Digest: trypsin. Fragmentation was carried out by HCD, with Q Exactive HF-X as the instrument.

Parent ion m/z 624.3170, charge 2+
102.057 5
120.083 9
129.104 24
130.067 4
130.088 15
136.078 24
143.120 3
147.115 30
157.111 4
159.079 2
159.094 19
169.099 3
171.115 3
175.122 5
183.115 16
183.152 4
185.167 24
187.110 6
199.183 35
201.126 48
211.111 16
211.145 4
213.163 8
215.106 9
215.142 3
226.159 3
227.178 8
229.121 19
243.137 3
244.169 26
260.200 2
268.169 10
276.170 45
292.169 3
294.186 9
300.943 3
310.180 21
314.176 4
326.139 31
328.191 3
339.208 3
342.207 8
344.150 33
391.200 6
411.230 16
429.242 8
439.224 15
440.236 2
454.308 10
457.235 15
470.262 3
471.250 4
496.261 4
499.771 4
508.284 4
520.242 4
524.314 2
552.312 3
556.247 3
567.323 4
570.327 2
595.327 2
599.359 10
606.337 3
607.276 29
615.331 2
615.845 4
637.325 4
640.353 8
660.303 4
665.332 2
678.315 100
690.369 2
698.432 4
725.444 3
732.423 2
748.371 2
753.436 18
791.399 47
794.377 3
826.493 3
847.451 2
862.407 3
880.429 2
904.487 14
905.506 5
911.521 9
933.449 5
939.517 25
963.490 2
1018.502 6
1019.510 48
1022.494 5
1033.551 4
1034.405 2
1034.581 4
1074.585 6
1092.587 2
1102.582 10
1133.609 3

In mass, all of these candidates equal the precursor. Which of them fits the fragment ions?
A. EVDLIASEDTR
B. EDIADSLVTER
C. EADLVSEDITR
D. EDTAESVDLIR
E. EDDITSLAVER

A
Matched b and y fragment ions: 12 for A, 1 for B, 2 for C, 1 for D and 1 for E.

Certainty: 99%
Fragment ions: a1+ (102.057), y1-H2O+ (157.111), int AS (159.079), y1+ (175.122), int VD-CO (187.110), int LI-CO (199.183), a2+ (201.126), b2-H2O+ (211.111), int VD (215.106), int LI (227.178), b2+ (229.121), y2+ (276.170), b3-H2O+ (326.139), int VDL (328.191), int DLI (342.207), b3+ (344.150), y3+ (391.200), a4+ (429.242), b4-H2O+ (439.224), b4+ (457.235), y4+ (520.242), b5-H2O+ (552.312), b5+ (570.327), y5+ (607.276), y6-H2O+ (660.303), y6+ (678.315), y7+ (791.399), y8+ (904.487), y9+ (1019.510)